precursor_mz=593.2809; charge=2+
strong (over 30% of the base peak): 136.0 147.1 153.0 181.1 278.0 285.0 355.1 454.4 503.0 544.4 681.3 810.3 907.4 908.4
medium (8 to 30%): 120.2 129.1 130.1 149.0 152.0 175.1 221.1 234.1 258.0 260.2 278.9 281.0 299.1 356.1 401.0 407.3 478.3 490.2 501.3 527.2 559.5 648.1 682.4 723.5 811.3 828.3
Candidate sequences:
1. T[Phospho]PPSSSAAFLK (99%)
Modifications: phosphorylation on T1; Theoretical neutral mass: 1184.5479 Da; Explained intensity: 61%; Backbone bonds with an ion: 8 of 10; Protein match: Pleckstrin homology-like domain family B member 2 (Phldb2, Q8K1N2); Position in protein: 546-556; Taxon: Mus musculus; Neutral mass: 1184.547 Da
Peak annotations: y9 (907.4); y10 2+ (503.0); b2-H3PO4 (181.1); b3-H3PO4 (278.0); y9 iso1 (908.4); p-H3PO4 2+ (544.4); y1 (147.1); y8 (810.3); y9 2+ (454.4); b8-H3PO4 (681.3); b9-H3PO4 (828.3); y2 (260.2); y1-H2O (129.1); y3 (407.3); y7 (723.5); b8-H3PO4 iso1 (682.4); y8 iso1 (811.3); y4 (478.3); imm F (120.2)

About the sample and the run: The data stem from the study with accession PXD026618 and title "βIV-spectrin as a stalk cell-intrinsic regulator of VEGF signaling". Derived from Mus musculus. Analysis was carried out on Orbitrap Fusion Lumos. The fragment scans are low resolution (about ±0.5 m/z).